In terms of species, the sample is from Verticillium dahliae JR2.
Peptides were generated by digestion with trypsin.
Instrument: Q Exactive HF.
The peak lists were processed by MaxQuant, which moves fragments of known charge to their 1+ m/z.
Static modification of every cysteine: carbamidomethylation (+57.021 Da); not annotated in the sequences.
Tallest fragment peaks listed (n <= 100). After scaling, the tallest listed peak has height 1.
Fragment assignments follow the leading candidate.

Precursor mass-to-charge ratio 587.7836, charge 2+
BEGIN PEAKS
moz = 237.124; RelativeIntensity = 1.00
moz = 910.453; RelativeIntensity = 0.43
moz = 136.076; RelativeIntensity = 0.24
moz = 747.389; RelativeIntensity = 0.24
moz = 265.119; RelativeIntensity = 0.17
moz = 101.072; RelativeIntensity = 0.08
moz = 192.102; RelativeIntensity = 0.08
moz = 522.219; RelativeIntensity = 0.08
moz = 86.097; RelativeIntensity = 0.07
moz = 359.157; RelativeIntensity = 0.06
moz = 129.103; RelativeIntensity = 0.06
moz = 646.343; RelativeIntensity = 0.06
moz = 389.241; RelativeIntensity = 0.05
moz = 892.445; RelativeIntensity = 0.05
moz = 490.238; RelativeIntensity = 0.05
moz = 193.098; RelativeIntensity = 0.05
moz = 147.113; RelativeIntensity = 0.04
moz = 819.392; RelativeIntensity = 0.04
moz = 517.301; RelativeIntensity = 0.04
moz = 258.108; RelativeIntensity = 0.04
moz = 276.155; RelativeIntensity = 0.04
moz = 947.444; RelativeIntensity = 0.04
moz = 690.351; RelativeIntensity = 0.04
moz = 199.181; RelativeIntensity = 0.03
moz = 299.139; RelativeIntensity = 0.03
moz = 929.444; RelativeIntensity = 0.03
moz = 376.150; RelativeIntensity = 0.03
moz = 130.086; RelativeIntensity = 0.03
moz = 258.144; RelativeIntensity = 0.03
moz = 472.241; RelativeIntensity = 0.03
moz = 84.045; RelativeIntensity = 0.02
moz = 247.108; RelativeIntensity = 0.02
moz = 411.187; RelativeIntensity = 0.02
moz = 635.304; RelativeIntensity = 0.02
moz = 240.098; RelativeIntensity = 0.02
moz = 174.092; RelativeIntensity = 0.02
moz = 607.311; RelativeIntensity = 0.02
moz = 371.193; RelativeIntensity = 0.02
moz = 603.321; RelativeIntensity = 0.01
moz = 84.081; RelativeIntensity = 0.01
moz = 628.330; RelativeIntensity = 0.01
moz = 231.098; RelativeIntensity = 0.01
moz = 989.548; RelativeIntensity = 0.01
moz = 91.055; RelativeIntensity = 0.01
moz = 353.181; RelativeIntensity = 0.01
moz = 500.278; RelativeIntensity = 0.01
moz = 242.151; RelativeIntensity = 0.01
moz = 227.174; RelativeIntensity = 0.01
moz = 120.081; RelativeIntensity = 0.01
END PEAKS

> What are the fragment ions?
a2 = 237.124, y7 = 910.453, imm(Y) = 136.076, y6 = 747.389, b2 = 265.119, imm(Q) = 101.072, int YTEQ = 522.219, imm(L/I) = 86.097, int TEQ = 359.157, y1-H2O = 129.103, y5 = 646.343, y3 = 389.241, y7-H2O = 892.445, y1 = 147.113, y4 = 517.301, int EQ = 258.108, y2 = 276.155, y1-NH3 = 130.086, y2-H2O = 258.144, int TEQI = 472.241, imm(E-H2O) = 84.045, b2-H2O = 247.108, int EQ-H2O = 240.098, int EQI = 371.193, imm(K-NH3) = 84.081, y5-H2O = 628.330, int TE = 231.098, int EQI-H2O = 353.181, int QI = 242.151

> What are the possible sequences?
1) TYYTEQIEK	99%

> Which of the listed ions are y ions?
y1, y2, y3, y4, y5, y6 and y7.

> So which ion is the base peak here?
m/z: 237.124 | Ion: a2 | Description: the first 2 residues (TY), charge 1+, minus CO

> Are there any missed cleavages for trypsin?
Missed cleavages: none.